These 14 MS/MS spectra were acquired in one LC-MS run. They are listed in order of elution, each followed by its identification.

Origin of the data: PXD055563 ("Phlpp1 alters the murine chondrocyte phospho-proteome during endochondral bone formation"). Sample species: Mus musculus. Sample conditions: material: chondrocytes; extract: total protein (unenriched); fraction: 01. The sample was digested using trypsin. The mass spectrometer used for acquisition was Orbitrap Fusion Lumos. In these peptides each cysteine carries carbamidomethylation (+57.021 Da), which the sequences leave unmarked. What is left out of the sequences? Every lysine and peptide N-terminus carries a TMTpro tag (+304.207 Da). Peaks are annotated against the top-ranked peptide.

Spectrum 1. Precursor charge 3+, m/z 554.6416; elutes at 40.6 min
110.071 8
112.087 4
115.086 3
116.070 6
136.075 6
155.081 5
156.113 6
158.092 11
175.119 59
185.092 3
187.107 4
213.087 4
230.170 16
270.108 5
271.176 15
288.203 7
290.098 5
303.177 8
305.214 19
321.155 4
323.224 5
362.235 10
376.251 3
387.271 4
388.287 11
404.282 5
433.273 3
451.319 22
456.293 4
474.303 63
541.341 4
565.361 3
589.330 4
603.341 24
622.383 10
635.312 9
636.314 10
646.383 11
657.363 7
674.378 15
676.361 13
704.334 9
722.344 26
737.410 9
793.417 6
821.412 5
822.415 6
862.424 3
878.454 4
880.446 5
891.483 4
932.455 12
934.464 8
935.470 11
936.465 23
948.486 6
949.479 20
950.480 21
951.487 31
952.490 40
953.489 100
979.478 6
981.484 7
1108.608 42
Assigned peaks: {"451.32": "y1 +K", "565.36": "y2 +N", "622.38": "y3 +G", "737.41": "y4 +D", "891.48": "y6 +GP", "362.24": "b1 +G", "603.34": "b4 +PSG", "674.38": "b5 +A", "646.38": "a5", "305.21": "cleaved tag"}
Matches: {"GPSGAPGPDGNK": "highly likely"}
Probably co-isolated: ESDSVLR (2+, m/z 555.31): y1 175.12, y2 288.20, y3 387.27, y4 474.30, y5 589.33, b3 636.31, y6 676.36, b5 822.42

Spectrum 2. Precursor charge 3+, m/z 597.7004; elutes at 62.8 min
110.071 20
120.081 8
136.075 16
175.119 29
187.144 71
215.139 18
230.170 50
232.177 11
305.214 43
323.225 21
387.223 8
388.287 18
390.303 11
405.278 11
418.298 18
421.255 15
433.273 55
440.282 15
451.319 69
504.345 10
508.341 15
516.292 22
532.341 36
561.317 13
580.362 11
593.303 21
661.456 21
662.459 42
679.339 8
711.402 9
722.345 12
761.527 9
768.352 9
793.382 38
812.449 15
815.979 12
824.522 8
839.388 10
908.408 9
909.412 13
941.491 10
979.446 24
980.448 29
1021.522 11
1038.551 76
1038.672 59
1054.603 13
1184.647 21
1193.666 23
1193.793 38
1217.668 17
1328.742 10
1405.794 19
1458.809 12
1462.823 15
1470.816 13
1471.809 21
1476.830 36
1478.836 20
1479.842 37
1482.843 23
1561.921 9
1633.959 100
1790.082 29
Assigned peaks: {"451.32": "y1 +K", "580.36": "y2 +E", "711.40": "y3 +M", "812.45": "y4 +T", "941.49": "y5 +E", "418.30": "b1 +L", "390.30": "a1", "305.21": "cleaved tag"}
Matches: {"LKETMEK": "highly likely"}

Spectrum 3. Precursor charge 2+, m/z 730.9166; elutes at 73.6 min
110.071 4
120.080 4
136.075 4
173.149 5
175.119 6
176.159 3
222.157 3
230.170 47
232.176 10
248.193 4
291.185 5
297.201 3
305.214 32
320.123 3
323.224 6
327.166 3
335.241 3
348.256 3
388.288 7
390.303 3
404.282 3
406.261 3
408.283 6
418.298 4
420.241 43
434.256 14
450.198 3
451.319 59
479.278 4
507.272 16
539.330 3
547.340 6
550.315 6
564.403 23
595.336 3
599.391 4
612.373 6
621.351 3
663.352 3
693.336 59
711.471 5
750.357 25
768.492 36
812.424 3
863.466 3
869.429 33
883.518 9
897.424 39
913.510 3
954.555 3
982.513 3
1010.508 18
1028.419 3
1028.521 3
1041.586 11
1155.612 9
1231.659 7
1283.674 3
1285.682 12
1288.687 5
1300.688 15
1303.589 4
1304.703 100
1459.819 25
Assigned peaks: {"451.32": "y1 +K", "564.40": "y2 +L", "711.47": "y3 +F", "768.49": "y4 +G", "883.52": "y5 +D", "954.56": "y6 +A", "1041.59": "y7 +S", "420.24": "b1 +D", "507.27": "b2 +S", "693.34": "b4 +AD", "750.36": "b5 +G", "897.42": "b6 +F", "1010.51": "b7 +L", "479.28": "a2", "550.32": "a3", "869.43": "a6", "982.51": "a7", "320.12": "DGF internal", "120.08": "Imm-F", "305.21": "cleaved tag"}
Matches: {"DSADGFLK": "almost certain"}

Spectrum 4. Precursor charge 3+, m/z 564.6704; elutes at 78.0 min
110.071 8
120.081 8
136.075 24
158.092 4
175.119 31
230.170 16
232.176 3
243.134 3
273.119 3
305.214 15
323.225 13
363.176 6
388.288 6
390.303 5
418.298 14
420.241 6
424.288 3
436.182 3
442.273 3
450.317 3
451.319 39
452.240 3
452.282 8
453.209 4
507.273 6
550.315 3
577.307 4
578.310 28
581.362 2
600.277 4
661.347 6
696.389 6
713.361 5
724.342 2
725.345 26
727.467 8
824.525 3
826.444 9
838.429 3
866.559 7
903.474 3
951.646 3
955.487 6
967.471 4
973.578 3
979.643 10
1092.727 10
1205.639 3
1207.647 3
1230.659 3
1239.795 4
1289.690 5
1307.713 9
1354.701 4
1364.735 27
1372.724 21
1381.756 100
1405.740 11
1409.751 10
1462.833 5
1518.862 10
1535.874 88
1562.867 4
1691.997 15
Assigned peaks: {"175.12": "y1 +R", "453.21": "y3 +YD", "600.28": "y4 +F", "713.36": "y5 +L", "826.44": "y6 +I", "955.49": "y7 +E", "866.56": "b2 +KE", "979.64": "b3 +I", "1092.73": "b4 +L", "1239.80": "b5 +F", "158.09": "y1-NH3", "273.12": "y2-NH3", "436.18": "y3-NH3", "951.65": "a3", "1692.00": "precursor", "120.08": "Imm-F", "136.08": "Imm-Y", "305.21": "cleaved tag"}
Matches: {"KEILFYDR": "almost certain"}
Probably co-isolated: DSAM[Oxidation]LEYLK (3+, m/z 565.32): y1 451.32, b2 507.27, b3 578.31, b4 725.35, y3 727.47, b5 838.43, b6 967.47

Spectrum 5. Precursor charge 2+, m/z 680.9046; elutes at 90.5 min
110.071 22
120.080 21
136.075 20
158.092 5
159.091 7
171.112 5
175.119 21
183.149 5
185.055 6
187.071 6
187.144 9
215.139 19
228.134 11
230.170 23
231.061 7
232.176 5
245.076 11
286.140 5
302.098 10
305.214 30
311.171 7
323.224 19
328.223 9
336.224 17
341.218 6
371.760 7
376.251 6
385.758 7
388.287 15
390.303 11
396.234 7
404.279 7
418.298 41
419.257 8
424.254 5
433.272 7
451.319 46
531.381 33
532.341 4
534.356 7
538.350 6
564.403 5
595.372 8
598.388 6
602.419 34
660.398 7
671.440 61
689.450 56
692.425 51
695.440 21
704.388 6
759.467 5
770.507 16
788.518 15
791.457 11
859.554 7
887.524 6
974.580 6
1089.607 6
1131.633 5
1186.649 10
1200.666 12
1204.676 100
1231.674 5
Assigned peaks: {"175.12": "y1 +R", "433.27": "b1 +Q", "660.40": "b3 +LN", "759.47": "b4 +V", "887.52": "b5 +Q", "158.09": "y1-NH3", "159.09": "Imm-W", "305.21": "cleaved tag"}
Matches: {"QLNVQWLR": "highly likely"}

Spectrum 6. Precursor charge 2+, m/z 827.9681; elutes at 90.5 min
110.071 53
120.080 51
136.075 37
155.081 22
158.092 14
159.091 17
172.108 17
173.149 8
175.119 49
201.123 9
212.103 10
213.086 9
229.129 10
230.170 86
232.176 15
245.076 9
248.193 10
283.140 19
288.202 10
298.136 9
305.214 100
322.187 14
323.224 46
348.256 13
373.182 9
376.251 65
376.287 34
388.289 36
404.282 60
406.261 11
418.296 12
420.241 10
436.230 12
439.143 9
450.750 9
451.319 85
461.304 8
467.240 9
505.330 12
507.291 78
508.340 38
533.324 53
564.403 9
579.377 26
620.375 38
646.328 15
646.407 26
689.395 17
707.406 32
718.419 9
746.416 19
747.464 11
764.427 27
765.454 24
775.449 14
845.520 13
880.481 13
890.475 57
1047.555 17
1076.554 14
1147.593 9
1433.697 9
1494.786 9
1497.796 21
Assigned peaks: {"451.32": "y1 +K", "508.34": "y2 +G", "579.38": "y3 +A", "765.45": "y4 +W", "880.48": "y5 +D", "404.28": "b1 +V", "533.32": "b2 +E", "646.41": "b3 +L", "775.45": "b4 +E", "890.48": "b5 +D", "1076.55": "b6 +W", "1147.59": "b7 +A", "376.29": "a1", "505.33": "a2", "159.09": "Imm-W", "305.21": "cleaved tag"}
Matches: {"VELEDWAGK": "almost certain"}

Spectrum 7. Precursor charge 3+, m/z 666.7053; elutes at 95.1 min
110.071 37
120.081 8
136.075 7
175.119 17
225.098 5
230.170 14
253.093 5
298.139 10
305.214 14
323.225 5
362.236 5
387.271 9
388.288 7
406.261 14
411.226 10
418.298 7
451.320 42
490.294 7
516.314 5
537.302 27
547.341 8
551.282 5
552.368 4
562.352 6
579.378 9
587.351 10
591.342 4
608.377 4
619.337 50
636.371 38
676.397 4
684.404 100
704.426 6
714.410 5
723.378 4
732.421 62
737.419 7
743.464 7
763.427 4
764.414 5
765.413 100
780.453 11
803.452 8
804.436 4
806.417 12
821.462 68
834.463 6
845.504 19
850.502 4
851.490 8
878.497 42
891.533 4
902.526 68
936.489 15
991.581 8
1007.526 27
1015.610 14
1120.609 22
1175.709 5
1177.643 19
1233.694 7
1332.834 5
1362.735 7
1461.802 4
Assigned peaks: {"175.12": "y1 +R", "387.27": "y3 +LV", "516.31": "y4 +E", "587.35": "y5 +A", "684.40": "y6 +P", "821.46": "y7 +H", "936.49": "y8 +D", "1007.53": "y9 +A", "1120.61": "y10 +I", "1233.69": "y11 +I", "1362.74": "y12 +E", "1461.80": "y13 +V", "406.26": "b1 +T", "537.30": "b2 +M", "636.37": "b3 +V", "765.41": "b4 +E", "878.50": "b5 +I", "991.58": "b6 +I", "1177.64": "b8 +AD", "806.42": "b12²⁺", "803.45": "y7-H2O", "804.44": "y7-NH3", "608.38": "a3", "737.42": "a4", "850.50": "a5", "225.10": "DH-CO internal", "253.09": "DH internal", "298.14": "PAE internal", "411.23": "PAEL internal", "110.07": "Imm-H", "305.21": "cleaved tag"}
Matches: {"TMVEIIADHPAELVR": "almost certain"}
Probably co-isolated: GQELIGLMANSQK (3+, m/z 666.38): y1 451.32, b2 490.29, y2 579.38, b3 619.34, b4 732.42, y4 780.45, b5 845.50, y5 851.49, b6 902.53, b7 1015.61

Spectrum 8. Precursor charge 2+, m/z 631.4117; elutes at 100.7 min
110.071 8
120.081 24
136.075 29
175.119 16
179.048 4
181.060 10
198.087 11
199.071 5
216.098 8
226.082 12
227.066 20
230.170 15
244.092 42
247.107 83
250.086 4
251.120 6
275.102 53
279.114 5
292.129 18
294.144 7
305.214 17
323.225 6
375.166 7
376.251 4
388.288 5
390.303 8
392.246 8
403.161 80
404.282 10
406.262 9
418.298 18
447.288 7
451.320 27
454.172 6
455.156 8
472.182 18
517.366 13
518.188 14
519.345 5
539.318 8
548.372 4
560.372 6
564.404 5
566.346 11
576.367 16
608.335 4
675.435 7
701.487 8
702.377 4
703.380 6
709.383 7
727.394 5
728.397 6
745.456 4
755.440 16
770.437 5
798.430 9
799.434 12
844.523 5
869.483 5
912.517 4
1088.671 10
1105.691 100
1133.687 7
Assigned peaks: {"175.12": "y1 +R", "745.46": "y7", "844.52": "y8 +V", "418.30": "b1 +L", "517.37": "b2 +V", "701.49": "b4 +LA", "390.30": "a1", "305.21": "cleaved tag"}
Matches: {"LVLAVSSLR": "highly likely"}

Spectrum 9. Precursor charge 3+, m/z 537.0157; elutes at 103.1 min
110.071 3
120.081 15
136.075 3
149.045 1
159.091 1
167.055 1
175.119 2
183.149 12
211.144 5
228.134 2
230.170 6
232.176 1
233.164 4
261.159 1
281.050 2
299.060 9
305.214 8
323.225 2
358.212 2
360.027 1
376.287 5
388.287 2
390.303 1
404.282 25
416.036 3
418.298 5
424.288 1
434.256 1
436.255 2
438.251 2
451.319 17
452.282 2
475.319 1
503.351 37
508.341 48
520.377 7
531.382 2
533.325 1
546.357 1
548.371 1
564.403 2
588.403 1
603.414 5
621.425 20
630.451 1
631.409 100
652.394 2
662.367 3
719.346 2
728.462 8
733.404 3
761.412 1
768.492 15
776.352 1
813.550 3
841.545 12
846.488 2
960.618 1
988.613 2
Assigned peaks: {"451.32": "y1 +K", "508.34": "y2 +G", "621.43": "y3 +L", "768.49": "y4 +F", "404.28": "b1 +V", "503.35": "b2 +V", "631.41": "b3 +Q", "728.46": "b4 +P", "841.55": "b5 +L", "988.61": "b6 +F", "376.29": "a1", "603.41": "a3", "813.55": "a5", "960.62": "a6", "183.15": "PL-CO internal", "211.14": "PL internal", "228.13": "VQ internal", "233.16": "LF-CO internal", "261.16": "LF internal", "358.21": "PLF internal", "120.08": "Imm-F", "305.21": "cleaved tag"}
Matches: {"VVQPLFLGK": "almost certain"}

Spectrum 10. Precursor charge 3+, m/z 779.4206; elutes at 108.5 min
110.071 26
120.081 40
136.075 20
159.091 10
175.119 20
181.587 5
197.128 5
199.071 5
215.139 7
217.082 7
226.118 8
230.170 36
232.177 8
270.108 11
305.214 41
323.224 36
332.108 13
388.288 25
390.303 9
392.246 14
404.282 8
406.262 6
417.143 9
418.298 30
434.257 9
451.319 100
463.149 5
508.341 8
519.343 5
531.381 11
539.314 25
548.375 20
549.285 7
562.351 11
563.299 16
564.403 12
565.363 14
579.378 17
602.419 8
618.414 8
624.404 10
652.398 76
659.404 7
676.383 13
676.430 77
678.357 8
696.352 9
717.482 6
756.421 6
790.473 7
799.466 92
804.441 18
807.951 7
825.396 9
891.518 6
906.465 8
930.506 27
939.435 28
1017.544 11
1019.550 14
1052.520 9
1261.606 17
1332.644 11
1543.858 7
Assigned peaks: {"451.32": "y1 +K", "579.38": "y2 +Q", "676.43": "y3 +P", "790.47": "y4 +N", "891.52": "y5 +T", "392.25": "b1 +S", "539.31": "b2 +F", "652.40": "b3 +I", "799.47": "b4 +F", "930.51": "b5 +M", "1017.54": "b6 +S", "1261.61": "b8 +ED", "1332.64": "b9 +A", "562.35": "y2-NH3", "659.40": "y3-NH3", "624.40": "a3", "197.13": "LT-H2O internal", "199.07": "SE-H2O internal", "215.14": "LT internal", "217.08": "SE internal", "226.12": "PQ internal", "332.11": "SED internal", "463.15": "MSED internal", "120.08": "Imm-F", "305.21": "cleaved tag"}
Matches: {"SFIFMSEDALTNPQK": "almost certain"}
Probably co-isolated: EEIQPGDM[Oxidation]VIIDQFIDR (3+, m/z 780.07): y1 175.12, b2 563.30, b3 676.38, y5 678.36, b4 804.44, y7 906.47, y8 1019.55

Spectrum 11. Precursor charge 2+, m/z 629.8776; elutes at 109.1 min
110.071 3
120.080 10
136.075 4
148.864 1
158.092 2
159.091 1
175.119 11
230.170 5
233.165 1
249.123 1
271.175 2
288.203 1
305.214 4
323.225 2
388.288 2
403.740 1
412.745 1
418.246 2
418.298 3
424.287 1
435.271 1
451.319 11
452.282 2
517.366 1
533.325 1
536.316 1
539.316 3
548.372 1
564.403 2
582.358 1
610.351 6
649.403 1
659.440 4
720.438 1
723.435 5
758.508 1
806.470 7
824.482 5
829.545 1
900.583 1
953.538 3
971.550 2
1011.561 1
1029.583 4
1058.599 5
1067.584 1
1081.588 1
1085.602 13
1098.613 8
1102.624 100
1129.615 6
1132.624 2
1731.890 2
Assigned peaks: {"175.12": "y1 +R", "288.20": "y2 +L", "435.27": "y3 +F", "536.32": "y4 +T", "649.40": "y5 +L", "720.44": "y6 +A", "452.28": "b1 +F", "539.32": "b2 +S", "610.35": "b3 +A", "723.44": "b4 +L", "824.48": "b5 +T", "971.55": "b6 +F", "158.09": "y1-NH3", "271.18": "y2-NH3", "418.25": "y3-NH3", "806.47": "b5-H2O", "953.54": "b6-H2O", "424.29": "a1", "582.36": "a3", "120.08": "Imm-F", "305.21": "cleaved tag"}
Matches: {"FSALTFLR": "almost certain"}
Probably co-isolated: IALGVAAINQAIK (3+, m/z 630.74): y1 451.32, y2 564.40, b4 659.44, b5 758.51, b6 829.55, b7 900.58

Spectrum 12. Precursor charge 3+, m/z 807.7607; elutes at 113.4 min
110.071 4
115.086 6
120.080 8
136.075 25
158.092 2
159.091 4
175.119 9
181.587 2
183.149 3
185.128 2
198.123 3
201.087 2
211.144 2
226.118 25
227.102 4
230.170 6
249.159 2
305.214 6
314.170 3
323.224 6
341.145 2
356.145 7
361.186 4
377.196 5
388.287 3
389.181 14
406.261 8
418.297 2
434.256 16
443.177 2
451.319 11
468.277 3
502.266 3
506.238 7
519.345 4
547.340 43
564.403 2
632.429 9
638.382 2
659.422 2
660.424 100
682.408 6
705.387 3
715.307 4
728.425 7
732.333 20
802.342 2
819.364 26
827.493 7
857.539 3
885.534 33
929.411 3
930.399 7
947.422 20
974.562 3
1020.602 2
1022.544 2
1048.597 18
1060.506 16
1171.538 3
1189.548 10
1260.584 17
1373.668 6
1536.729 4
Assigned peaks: {"175.12": "y1 +R", "377.20": "y3 +MA", "506.24": "y4 +E", "732.33": "y6 +PE", "819.36": "y7 +S", "947.42": "y8 +Q", "1060.51": "y9 +L", "1189.55": "y10 +E", "1260.58": "y11 +A", "1373.67": "y12 +L", "1536.73": "y13 +Y", "434.26": "b1 +E", "547.34": "b2 +L", "660.42": "b3 +I", "885.53": "b5 +PQ", "1048.60": "b6 +Y", "158.09": "y1-NH3", "715.31": "y6-NH3", "802.34": "y7-NH3", "929.41": "y8-H2O", "930.40": "y8-NH3", "1171.54": "y10-H2O", "406.26": "a1", "519.35": "a2", "632.43": "a3", "857.54": "a5", "1020.60": "a6", "183.15": "IP-CO internal", "185.13": "LA internal", "198.12": "PQ-CO internal", "201.09": "AE internal", "211.14": "IP internal", "226.12": "PQ internal", "227.10": "PE internal", "314.17": "LAE internal", "356.15": "PEE internal", "389.18": "PQY internal", "443.18": "SPEE internal", "502.27": "IPQY internal", "136.08": "Imm-Y", "305.21": "cleaved tag"}
Matches: {"ELIPQYLAELQSPEEMAR": "almost certain"}

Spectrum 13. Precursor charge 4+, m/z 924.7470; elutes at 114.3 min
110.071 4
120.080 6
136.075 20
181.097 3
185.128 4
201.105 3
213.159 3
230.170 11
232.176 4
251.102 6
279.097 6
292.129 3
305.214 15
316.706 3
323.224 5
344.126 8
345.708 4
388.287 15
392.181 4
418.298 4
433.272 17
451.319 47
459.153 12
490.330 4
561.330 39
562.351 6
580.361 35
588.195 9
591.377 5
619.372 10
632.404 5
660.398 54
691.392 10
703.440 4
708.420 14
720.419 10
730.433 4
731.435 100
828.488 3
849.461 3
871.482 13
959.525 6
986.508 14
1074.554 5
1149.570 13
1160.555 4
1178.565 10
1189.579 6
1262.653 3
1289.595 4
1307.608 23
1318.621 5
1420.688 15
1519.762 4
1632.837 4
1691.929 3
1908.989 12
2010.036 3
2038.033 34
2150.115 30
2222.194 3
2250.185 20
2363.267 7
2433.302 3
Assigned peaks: {"451.32": "y1 +K", "580.36": "y2 +E", "708.42": "y3 +Q", "871.48": "y4 +Y", "986.51": "y5 +D", "1149.57": "y6 +Y", "1262.65": "y7 +L", "433.27": "b1 +Q", "561.33": "b2 +Q", "660.40": "b3 +V", "731.44": "b4 +A", "828.49": "b5 +P", "959.53": "b6 +M", "1074.55": "b7 +D", "1189.58": "b8 +D", "1318.62": "b9 +E", "1908.99": "b12 +TGK", "2038.03": "b13 +E", "2250.19": "b15 +LV", "2363.27": "b16 +L", "562.35": "y2-H2O", "691.39": "y3-NH3", "345.71": "y3-H2O²⁺", "632.40": "a3", "703.44": "a4", "2010.04": "a13", "2222.19": "a15", "185.13": "LA internal", "213.16": "LV internal", "251.10": "YD-CO internal", "279.10": "YD internal", "292.13": "YQ internal", "344.13": "PMD internal", "392.18": "LYD internal", "459.15": "PMDD internal", "490.33": "GK internal", "588.20": "PMDDE internal", "591.38": "TGK internal", "619.37": "GKE internal", "720.42": "ETGK internal", "136.08": "Imm-Y", "305.21": "cleaved tag"}
Matches: {"QQVAPMDDETGKELVLALYDYQEK": "almost certain"}

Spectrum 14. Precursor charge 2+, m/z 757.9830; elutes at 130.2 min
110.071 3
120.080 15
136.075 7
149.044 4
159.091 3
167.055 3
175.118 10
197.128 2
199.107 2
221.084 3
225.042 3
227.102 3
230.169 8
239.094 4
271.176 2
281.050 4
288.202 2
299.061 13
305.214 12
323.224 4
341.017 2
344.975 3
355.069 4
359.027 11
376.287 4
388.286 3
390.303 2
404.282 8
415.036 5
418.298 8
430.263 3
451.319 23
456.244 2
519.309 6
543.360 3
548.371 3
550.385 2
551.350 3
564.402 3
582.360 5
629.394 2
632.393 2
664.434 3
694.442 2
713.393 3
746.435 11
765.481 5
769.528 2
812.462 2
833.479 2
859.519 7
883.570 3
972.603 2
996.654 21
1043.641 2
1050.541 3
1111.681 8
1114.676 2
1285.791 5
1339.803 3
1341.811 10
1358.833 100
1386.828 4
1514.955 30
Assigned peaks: {"175.12": "y1 +R", "288.20": "y2 +I", "543.36": "y5 +AAL", "769.53": "y7 +LI", "883.57": "y8 +N", "996.65": "y9 +L", "1111.68": "y10 +D", "404.28": "b1 +V", "519.31": "b2 +D", "632.39": "b3 +L", "746.44": "b4 +N", "859.52": "b5 +L", "972.60": "b6 +I", "1043.64": "b7 +A", "1114.68": "b8 +A", "271.18": "y2-NH3", "376.29": "a1", "1514.96": "precursor", "456.24": "DLNL internal", "305.21": "cleaved tag"}
Matches: {"VDLNLIAALIR": "almost certain"}